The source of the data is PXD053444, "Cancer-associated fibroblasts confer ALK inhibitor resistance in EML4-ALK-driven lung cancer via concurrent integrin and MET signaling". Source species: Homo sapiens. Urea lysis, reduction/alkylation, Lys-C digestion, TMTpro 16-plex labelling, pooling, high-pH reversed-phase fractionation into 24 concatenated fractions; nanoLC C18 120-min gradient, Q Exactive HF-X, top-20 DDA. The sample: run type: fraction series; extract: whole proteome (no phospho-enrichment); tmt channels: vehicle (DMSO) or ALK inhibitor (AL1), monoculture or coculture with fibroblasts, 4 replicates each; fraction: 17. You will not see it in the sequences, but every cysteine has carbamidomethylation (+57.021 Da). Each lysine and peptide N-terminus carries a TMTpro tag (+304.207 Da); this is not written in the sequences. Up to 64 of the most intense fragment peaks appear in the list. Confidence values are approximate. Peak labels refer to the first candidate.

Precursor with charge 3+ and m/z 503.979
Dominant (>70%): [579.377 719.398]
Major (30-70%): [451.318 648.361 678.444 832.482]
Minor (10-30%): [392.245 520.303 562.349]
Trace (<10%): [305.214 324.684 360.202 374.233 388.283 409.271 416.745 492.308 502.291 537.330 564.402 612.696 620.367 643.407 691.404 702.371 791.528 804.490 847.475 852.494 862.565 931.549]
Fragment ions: 451.318 is y1 | 579.377 is y2 | 678.444 is y3 | 791.528 is y4 | 862.565 is y5 | 392.245 is b1 | 520.303 is b2 | 648.361 is b3 | 719.398 is b4 | 832.482 is b5 | 931.549 is b6 | 562.349 is y2-NH3 | 502.291 is b2-H2O | 702.371 is b4-NH3 | 492.308 is a2 | 620.367 is a3 | 691.404 is a4 | 804.490 is a5 | 305.214 is tag ion
Plausible peptides:
1) SQQALVQK (0.99)
Mods: only the fixed ones; Molecular formula: C54[13C]14H118N14[15N]4O19; Calculated mass: 1508.9172 Da; Cleavages seen: 7 of 7; From protein: ATP synthase peripheral stalk subunit b, mitochondrial (ATP5PB, P24539); Position in protein: 155-162; Observed mass: 1508.915 Da; Residues the ladder does not order: none